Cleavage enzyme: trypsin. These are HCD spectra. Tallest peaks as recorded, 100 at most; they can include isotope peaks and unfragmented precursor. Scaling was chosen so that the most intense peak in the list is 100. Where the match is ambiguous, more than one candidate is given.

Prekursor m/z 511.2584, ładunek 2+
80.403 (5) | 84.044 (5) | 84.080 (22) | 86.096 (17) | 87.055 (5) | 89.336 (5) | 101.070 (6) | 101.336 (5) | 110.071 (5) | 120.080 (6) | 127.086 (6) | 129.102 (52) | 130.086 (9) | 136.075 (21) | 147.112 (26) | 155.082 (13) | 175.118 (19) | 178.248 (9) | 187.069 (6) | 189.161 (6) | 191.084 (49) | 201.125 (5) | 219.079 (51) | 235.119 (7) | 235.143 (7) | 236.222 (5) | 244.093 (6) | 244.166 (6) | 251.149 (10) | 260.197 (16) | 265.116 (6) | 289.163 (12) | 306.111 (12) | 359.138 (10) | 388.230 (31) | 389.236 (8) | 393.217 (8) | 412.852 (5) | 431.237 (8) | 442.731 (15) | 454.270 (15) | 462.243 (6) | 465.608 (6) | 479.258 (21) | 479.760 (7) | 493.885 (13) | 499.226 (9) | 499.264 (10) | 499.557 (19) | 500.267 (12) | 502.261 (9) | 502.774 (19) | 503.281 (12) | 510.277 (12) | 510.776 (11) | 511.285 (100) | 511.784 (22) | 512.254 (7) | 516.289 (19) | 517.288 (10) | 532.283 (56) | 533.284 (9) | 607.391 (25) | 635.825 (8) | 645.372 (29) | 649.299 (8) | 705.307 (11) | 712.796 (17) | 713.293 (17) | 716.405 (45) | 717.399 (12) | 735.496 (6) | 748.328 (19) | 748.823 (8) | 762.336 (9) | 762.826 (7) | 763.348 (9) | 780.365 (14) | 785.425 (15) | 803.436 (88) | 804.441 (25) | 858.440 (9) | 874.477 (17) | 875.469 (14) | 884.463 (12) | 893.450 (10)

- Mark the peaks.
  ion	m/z
y1 +R	175.118
y3 +QQ	431.237
y4 +T	532.283
y5 +I	645.372
y6 +A	716.405
y7 +S	803.436
y8 +A	874.477
b2 +M[Oxidation]A	219.079
b3 +S	306.111
y7-H2O	785.425
y7-H2O(2+)	393.217
b2-CH4SO	155.082
b4-H2O	359.138
a2	191.084
precursor-CH4SO(2+)	479.258
imm Q-NH3	84.044
imm L/I	86.096
imm Q	101.070
precursor-CH4SO(2+) M+1	479.760
y4 M+1	533.284
y7 M+1	804.441

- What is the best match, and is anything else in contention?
  M[Oxidation]ASAITQQR (prob. 99%)

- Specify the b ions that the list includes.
  b2 and b3.

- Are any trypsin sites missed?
  Missed cleavages: none.